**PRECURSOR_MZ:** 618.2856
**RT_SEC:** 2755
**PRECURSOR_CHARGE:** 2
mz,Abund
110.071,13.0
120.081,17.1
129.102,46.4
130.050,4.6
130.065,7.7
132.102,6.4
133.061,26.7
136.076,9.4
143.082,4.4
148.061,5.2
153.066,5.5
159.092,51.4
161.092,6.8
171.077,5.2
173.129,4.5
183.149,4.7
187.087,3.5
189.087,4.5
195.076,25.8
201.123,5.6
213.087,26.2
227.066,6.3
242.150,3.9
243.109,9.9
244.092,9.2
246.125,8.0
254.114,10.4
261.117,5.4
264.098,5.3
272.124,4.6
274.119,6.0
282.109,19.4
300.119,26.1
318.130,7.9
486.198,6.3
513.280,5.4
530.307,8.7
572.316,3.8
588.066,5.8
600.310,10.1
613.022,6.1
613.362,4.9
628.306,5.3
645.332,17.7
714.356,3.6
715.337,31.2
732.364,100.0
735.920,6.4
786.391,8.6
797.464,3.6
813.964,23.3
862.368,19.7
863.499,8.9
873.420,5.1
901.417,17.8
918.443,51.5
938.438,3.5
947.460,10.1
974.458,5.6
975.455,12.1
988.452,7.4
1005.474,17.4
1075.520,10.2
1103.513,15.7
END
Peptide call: (+42.01)-STSWSDRLQN
Probability: 0.99
Runners-up: none in contention
PTMs: acetylation on the N-terminus | Precursor error: -1.0 ppm | Matched intensity: 64% | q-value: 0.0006 | Source protein: Cytosolic purine 5'-nucleotidase (NT5C2, P49902) | Species: Homo sapiens
Marked peaks:
ion	m/z
y6	732.36
y7	918.44
immonium W	159.09
y6-NH3	715.34
y1	133.06
b2-H2O	213.09
b3-H2O	300.12
b7	862.37
y7-NH3	901.42
y5	645.33
y8	1005.47
b9	1103.51
b8	975.46
a9	1075.52
a8	947.46
y2-H2O	243.11
y2-NH3	244.09
y4	530.31
SW-CO internal	246.13
b3	318.13
y8-NH3	988.45
TS-CO internal	161.09
b4-H2O	486.20
SW internal	274.12
y2	261.12
y4-NH3	513.28
y5-NH3	628.31
TS-H2O internal	171.08
b1	130.05
TS internal	189.09
LQ internal	242.15
y6-H2O	714.36

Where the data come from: Species listed for the study: Escherichia coli and Homo sapiens. Sample conditions: strain: A549; material: cells. Protease: none. The fragmentation method was HCD, and the measurements were made on Orbitrap Exploris 480.